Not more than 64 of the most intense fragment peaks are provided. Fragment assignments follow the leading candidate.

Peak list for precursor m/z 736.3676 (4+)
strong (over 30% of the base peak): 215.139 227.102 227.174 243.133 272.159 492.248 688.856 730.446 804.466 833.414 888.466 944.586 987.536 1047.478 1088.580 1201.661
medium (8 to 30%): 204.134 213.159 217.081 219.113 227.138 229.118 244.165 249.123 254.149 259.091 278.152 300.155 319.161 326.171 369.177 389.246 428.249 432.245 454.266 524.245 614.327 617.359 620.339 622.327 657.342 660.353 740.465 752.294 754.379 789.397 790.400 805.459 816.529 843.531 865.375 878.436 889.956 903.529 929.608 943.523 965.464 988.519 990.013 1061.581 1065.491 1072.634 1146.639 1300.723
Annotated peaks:
b2	219.11
internal LSA-18	254.15
internal LSA	272.16
y4-64	428.25
y4	492.25
y5	620.34
y12^2	660.35
y13^2	688.86
y7-64	740.47
b7	752.29
y14^2	754.38
y7	804.47
y16^2	833.41
b8	865.38
y17^2	889.96
y8	903.53
y19^2	990.01
b10-18	1047.48
b10	1065.49
Leading candidate: FAAGEEM(ox)LVTVLSAMGEESAVALKPM(ox)TK [confident, 99%]
Monoisotopic mass: 2941.4487 Da
Bonds covered: 14 of 27
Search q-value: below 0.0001
Likely co-fragmented peptide: GVDEQTIIDILTR (2+), giving y5 617.36, y6 730.45, y7 843.53, y9 1072.63

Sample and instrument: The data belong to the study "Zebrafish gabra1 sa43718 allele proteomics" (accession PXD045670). Organism of origin: Danio rerio. Conditions of this sample: material: whole brain homogenate. Proteolysis: trypsin. The mass spectrometer was Q Exactive.